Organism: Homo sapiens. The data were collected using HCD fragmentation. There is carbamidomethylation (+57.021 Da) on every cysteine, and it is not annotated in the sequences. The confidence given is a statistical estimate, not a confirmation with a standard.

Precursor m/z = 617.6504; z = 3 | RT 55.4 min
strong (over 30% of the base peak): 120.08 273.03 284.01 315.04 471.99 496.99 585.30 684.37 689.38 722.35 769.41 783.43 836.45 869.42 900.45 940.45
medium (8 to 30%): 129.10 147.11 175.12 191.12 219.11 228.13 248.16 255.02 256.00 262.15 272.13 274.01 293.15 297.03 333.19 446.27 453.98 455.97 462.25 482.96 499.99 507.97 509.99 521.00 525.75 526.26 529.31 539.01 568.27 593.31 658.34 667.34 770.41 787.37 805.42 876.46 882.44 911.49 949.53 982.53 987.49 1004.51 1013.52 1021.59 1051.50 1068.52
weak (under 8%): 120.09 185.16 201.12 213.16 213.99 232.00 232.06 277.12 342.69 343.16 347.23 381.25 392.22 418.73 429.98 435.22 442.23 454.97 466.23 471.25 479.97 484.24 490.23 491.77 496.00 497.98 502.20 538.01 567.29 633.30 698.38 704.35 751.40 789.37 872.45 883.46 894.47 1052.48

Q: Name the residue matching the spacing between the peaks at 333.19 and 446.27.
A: Measured gap 113.08 versus residue mass 113.08: a match to leucine or isoleucine (L/I).

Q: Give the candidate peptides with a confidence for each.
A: KNDINVVQAFEM(+15.99)LASR
How sure: almost certain

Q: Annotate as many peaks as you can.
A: y1 at 175.12; y2 at 262.15; y3 at 333.19; y4 at 446.27; y5 at 593.31; y6 at 722.35; y7 at 869.42; y7++ at 435.22; y8 at 940.45; y9 at 1068.52; b4 at 471.25; b5 at 585.30; b5++ at 293.15; b6 at 684.37; b6++ at 342.69; b7 at 783.43; b7++ at 392.22; b8 at 911.49; b9 at 982.53; b9++ at 491.77; y5-CH4SO at 529.31; y6-H2O at 704.35; y7-CH4SO at 805.42; y8-CH4SO at 876.46; y9-CH4SO at 1004.51; y9-NH3 at 1051.50; y9-H2O++ at 525.75; y9-NH3++ at 526.26; b5-H2O at 567.29; b5-NH3 at 568.27; b6-NH3 at 667.34; b8-NH3 at 894.47; NDI internal at 343.16; DINV internal at 442.23; immonium F at 120.08

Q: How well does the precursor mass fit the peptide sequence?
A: The m/z should be 617.6525 in theory, so the error is -3.4 ppm.

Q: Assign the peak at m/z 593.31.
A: m/z 593.31, ion y5, the last 5 residues (MLASR), charge 1+.